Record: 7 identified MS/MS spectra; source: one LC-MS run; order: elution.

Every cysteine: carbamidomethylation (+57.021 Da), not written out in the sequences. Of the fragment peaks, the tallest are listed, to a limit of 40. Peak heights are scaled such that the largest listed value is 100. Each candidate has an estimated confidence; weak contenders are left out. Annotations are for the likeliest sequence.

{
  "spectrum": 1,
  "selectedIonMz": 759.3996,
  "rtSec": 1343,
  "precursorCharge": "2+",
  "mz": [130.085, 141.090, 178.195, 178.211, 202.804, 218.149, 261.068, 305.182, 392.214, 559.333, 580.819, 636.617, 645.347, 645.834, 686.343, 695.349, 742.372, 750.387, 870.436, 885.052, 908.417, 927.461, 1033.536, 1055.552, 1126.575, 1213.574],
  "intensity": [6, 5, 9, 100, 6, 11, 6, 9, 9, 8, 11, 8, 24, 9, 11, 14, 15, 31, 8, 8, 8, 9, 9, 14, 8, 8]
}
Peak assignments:
218.149: y2
305.182: y3
392.214: y4
580.819: y11^2
645.347: y12^2
742.372: b6
870.436: b7
927.461: b8
1055.552: b9
1126.575: b10
686.343: b13^2
130.085: y1-NH3
750.387: parent-H2O^2
Sequence: LDELRDQGKASSAK
Probability: 99%

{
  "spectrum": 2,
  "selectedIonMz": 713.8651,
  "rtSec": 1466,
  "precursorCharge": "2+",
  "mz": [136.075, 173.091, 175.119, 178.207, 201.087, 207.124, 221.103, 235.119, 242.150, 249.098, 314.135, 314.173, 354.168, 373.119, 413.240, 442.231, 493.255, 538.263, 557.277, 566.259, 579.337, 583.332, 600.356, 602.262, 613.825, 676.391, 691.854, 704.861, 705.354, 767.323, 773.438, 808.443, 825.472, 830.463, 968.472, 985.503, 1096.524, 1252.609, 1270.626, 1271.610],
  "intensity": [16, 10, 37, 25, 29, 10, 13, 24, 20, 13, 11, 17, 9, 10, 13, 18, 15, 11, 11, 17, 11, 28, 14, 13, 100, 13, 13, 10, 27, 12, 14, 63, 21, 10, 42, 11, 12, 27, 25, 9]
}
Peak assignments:
175.119: y1
600.356: y5
825.472: y7
413.240: y7^2
985.503: y8
493.255: y8^2
557.277: y9^2
613.825: y10^2
201.087: b2
314.173: b3
442.231: b4
602.262: b5
1096.524: b10
1252.609: b11
583.332: y5-NH3
808.443: y7-NH3
968.472: y8-NH3
173.091: a2
704.861: parent-H2O^2
705.354: parent-NH3^2
242.150: int. LQ
Sequence: AELQCPQPATRR
Probability: 99%

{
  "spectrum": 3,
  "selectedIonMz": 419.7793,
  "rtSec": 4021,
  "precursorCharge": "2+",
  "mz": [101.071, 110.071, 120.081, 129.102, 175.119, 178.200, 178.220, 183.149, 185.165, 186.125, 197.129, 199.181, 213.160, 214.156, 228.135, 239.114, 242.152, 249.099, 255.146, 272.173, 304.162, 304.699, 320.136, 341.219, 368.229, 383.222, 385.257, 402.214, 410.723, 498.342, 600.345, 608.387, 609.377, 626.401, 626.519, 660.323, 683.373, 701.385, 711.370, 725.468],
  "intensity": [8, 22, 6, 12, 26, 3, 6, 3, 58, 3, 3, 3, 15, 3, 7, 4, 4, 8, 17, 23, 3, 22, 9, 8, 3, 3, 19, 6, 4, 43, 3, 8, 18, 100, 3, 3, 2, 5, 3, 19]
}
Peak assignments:
175.119: y1
272.173: y2
385.257: y3
498.342: y4
626.401: y5
725.468: y6
213.160: b2
341.219: b3
255.146: y2-NH3
368.229: y3-NH3
609.377: y5-NH3
185.165: a2
214.156: int. QL-CO
228.135: int. VQ
242.152: int. QL
101.071: immonium Q
Sequence: IVQLLPR
Probability: 99%

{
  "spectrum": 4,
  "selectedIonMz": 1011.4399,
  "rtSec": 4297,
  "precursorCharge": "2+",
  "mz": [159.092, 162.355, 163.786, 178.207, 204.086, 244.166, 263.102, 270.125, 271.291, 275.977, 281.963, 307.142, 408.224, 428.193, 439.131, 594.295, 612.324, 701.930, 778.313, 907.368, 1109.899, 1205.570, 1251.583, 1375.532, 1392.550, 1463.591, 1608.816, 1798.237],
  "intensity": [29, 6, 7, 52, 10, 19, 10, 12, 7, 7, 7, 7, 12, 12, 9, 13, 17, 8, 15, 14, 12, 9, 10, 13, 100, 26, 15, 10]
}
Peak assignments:
307.142: y2
778.313: y6
907.368: y7
1392.550: y11
1463.591: y12
1375.532: y11-NH3
428.193: b4-H2O
612.324: b6-H2O
159.092: immonium W
Sequence: GTWTLAPECVENNENCK
Probability: 90%

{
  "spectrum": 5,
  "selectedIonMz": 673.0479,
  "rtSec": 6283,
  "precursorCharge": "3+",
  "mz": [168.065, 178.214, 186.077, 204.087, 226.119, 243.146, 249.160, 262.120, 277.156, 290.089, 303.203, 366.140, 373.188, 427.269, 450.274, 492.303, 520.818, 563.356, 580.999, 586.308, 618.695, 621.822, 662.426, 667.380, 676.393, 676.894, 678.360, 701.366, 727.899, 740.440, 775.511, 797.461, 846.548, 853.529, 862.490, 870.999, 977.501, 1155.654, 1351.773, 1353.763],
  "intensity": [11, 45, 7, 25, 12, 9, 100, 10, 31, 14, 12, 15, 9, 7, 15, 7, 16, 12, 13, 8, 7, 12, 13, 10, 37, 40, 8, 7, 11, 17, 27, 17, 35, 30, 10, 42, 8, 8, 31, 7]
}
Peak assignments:
303.203: y3
450.274: y4
563.356: y5
662.426: y6
775.511: y7
846.548: y8
492.303: y9^2
520.818: y10^2
1155.654: y11
1351.773: y13
676.393: y13^2
740.440: y14^2
797.461: y15^2
870.999: y16^2
580.999: y16^3
618.695: y17^3
277.156: b2
862.490: b7
586.308: b10^2
621.822: b11^2
678.360: b12^2
727.899: b13^2
249.160: a2
667.380: parent-NH3^3
243.146: int. NK
262.120: int. FN
676.894: y13^2 M+1
Sequence: YIFNKPVDGHALVIFGVK
Probability: 99%

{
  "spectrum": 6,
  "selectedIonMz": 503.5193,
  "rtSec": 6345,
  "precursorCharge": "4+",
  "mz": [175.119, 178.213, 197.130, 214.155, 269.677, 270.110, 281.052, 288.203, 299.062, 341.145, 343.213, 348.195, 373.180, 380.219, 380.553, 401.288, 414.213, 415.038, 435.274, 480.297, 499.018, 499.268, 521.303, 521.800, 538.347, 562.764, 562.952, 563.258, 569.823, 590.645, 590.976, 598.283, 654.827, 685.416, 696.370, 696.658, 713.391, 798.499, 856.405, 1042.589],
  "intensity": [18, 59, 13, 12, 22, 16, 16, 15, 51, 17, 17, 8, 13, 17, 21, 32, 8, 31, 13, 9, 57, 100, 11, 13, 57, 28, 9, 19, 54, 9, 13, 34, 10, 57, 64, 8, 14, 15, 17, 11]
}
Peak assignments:
175.119: y1
288.203: y2
401.288: y3
538.347: y4
269.677: y4^2
685.416: y5
343.213: y5^2
798.499: y6
435.274: y7^2
521.303: y9^2
569.823: y10^2
380.219: y10^3
590.645: y15^3
713.391: b6
480.297: b4-NH3
696.370: b6-NH3
348.195: b6-H2O^2
856.405: b7-NH3
562.764: b10-H2O^2
563.258: b10-NH3^2
598.283: b11-H2O^2
654.827: b12-H2O^2
214.155: a2
499.018: parent-H2O^4
499.268: parent-NH3^4
270.110: int. PGD
341.145: int. PGDA
373.180: int. RTD
380.553: y10^3 M+1
521.800: y9^2 M+1
590.976: y15^3 M+1
Sequence: QLVRTDCPGDALFHLLR
Probability: 99%

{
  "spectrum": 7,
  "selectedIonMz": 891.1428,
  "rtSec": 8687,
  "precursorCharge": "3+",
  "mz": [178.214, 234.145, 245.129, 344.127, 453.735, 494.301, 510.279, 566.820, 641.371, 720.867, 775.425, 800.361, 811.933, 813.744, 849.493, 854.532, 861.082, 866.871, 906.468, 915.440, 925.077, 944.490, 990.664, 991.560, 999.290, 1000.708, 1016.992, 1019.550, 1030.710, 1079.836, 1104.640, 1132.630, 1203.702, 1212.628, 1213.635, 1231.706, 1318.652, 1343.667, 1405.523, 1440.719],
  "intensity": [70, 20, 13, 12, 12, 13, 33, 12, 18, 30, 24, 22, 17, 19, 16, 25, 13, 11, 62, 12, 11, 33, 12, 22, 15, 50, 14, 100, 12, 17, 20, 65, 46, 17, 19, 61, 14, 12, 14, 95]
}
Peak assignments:
234.145: y2
494.301: y4
641.371: y5
1212.628: y10
1343.667: y11
1440.719: y12
720.867: y12^2
775.425: b6
906.468: b7
453.735: b7^2
1019.550: b8
510.279: b8^2
1132.630: b9
566.820: b9^2
1231.706: b10
991.560: a8
1104.640: a9
1203.702: a10
245.129: int. PF
344.127: int. PMD
1213.635: y10 M+1
Sequence: FNRPFLMIIVPMDTQNIFFISK
Probability: 90%

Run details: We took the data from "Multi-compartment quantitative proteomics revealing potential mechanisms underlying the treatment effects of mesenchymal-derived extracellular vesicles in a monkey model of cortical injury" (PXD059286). Species: Macaca mulatta. Experimental condition: material: depleted plasma; health: cortical injury of primary motor cortex; time: 14 days after injury (before second infusion). Peptides were generated by digestion with trypsin. MS2 spectra: HCD, acquired on Orbitrap Fusion Lumos.